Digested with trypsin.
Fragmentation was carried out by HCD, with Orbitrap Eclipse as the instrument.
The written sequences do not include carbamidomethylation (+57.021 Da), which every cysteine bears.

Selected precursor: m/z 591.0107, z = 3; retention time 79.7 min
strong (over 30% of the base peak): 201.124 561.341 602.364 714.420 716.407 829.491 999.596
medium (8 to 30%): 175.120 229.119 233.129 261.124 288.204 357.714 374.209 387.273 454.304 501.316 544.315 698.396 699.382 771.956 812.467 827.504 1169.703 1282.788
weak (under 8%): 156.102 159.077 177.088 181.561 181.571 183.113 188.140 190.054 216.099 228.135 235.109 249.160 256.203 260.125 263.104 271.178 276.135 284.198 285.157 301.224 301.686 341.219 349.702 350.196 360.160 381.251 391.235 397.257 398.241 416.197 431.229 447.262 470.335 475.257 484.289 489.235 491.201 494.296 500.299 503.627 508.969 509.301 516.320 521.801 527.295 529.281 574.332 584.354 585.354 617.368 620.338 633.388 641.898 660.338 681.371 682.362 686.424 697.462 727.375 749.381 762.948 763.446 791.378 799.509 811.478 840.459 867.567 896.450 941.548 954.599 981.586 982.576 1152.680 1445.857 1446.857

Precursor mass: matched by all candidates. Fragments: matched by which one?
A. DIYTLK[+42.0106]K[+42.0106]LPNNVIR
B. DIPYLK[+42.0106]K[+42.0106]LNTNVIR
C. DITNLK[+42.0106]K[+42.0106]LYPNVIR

Answer B: DIPYLK[+42.0106]K[+42.0106]LNTNVIR. How many b and y ions does each candidate match? 6 for A, 18 for B and 6 for C.

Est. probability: 90%
Ions assigned:
175.120	y1
201.124	a2
216.099	int. NT
228.135	int. LN
229.119	b2
233.129	int. PY-CO
256.203	int. LK[+42.0106]-CO
261.124	int. PY
271.178	y2-NH3
284.198	int. LK[+42.0106]
288.204	y2
301.686	y5^2+
341.219	int. K[+42.0106]K[+42.0106]
349.702	y6-H2O^2+
350.196	y6-NH3^2+
374.209	int. IPY
387.273	y3
398.241	int. K[+42.0106]LN
447.262	int. YLK[+42.0106]
454.304	int. LK[+42.0106]K[+42.0106]
484.289	y4-NH3
489.235	b4
500.299	y8^2+
501.316	y4
544.315	int. PYLK[+42.0106]
584.354	y5-H2O
585.354	y9^2+
602.364	y5
617.368	int. YLK[+42.0106]K[+42.0106]
633.388	y10-NH3^2+
641.898	y10^2+
698.396	y6-H2O
699.382	y6-NH3
714.420	y11-H2O^2+
716.407	y6
762.948	y12-H2O^2+
763.446	y12-NH3^2+
771.956	y12^2+
811.478	y7-H2O
812.467	y7-NH3
827.504	int. PYLK[+42.0106]K[+42.0106]L
829.491	y7
981.586	y8-H2O
982.576	y8-NH3
999.596	y8
1152.680	y9-NH3
1169.703	y9
1282.788	y10
1445.857	y11
1446.857	y11 isotope